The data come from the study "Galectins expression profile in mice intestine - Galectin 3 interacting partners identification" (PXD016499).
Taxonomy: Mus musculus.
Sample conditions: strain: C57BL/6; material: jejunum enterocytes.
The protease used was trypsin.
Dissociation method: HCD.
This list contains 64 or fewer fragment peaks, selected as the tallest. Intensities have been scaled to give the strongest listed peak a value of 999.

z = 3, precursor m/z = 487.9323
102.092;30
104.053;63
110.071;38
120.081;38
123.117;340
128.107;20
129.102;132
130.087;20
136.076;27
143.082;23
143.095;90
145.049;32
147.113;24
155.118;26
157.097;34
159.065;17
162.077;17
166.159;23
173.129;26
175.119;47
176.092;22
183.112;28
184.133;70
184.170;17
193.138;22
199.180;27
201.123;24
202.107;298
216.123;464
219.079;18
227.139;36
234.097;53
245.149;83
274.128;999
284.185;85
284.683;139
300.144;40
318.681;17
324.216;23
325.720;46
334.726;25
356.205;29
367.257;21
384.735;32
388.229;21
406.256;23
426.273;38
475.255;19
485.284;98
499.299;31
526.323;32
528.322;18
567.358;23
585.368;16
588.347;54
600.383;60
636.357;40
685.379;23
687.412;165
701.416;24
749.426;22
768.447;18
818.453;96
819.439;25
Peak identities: no ion series assigned
ID: unknown
Neutral mass: 1460.775 Da